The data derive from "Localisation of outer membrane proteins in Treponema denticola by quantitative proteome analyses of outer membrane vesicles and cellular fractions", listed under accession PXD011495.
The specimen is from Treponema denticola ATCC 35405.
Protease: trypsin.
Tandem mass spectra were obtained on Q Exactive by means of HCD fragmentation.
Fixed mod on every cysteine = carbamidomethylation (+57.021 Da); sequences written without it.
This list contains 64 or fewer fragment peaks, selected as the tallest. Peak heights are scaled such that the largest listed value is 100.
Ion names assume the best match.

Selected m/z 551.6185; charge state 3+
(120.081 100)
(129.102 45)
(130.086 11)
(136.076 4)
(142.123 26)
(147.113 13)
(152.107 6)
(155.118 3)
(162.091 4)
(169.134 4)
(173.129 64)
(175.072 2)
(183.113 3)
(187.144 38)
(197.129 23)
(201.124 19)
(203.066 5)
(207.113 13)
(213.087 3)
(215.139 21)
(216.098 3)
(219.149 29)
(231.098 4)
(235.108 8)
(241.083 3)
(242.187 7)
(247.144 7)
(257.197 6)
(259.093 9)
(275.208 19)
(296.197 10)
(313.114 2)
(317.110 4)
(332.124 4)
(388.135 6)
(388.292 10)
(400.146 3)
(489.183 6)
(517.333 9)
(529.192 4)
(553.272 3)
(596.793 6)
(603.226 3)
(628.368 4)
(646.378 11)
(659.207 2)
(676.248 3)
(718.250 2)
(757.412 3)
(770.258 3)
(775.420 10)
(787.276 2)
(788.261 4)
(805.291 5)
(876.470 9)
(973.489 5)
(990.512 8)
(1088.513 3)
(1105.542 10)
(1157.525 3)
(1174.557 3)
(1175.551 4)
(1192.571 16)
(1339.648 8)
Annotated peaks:
Imm-F: 120.081
y1-H2O: 129.102
y1-NH3: 130.086
y1: 147.113
internal TV-CO: 173.129
internal SD-CO: 175.072
internal TV-H2O: 183.113
a2: 187.144
b2-H2O: 197.129
internal TV: 201.124
internal SD: 203.066
internal FS-CO: 207.113
internal TE-H2O: 213.087
b2: 215.139
internal NT: 216.098
internal VF-CO: 219.149
internal TE: 231.098
internal FS: 235.108
internal EE-H2O: 241.083
internal IK: 242.187
internal VF: 247.144
y2-H2O: 257.197
internal EE: 259.093
y2: 275.208
b3-H2O: 296.197
internal SDN: 317.110
internal EEE: 388.135
y3: 388.292
internal TEEE: 489.183
y4: 517.333
y9^2+: 553.272
y10^2+: 596.793
y5-H2O: 628.368
y5: 646.378
y6-H2O: 757.412
y6: 775.420
y7: 876.470
y8-NH3: 973.489
y8: 990.512
y9-NH3: 1088.513
y9: 1105.542
y10-H2O: 1174.557
y10-NH3: 1175.551
y10: 1192.571
y11: 1339.648
Best hit: ITVFSDNTEEEIKK
Confidence: confident
Mods: none
Precursor mass error: +1.9 ppm
Intensity explained: 87%
Bond coverage: 12 of 13
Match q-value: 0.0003
From protein: OsmC family protein (TDE_1270, Q73N85)
Position in protein: 101-114
Precursor neutral mass: 1651.834 Da